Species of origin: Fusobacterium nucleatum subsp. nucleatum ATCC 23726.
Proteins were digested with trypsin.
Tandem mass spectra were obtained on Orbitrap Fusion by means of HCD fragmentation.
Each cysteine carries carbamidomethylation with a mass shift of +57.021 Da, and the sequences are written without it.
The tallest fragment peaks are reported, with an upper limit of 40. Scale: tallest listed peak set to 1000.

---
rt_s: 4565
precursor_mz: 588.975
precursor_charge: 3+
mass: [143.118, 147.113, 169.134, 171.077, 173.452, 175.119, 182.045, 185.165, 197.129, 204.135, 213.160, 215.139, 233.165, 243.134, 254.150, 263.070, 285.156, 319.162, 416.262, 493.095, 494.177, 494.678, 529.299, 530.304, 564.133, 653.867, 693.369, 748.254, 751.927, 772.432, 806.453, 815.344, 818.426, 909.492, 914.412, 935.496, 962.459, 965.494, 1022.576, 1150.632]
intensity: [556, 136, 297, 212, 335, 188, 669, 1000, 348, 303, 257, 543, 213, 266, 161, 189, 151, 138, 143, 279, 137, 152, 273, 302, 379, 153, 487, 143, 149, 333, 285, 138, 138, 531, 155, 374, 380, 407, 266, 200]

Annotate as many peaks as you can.
- 175.119: y1 +R
- 416.262: y3 +LQ
- 772.432: y6 +NIE
- 909.492: y7 +H
- 1022.576: y8 +I
- 1150.632: y9 +Q
- 653.867: y11^2 +GV
- 751.927: y13^2 +PV
- 263.070: b2 +DM(+15.99)

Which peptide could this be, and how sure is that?
DM(+15.99)PVGVQIHNIELQR (prob. 0.99)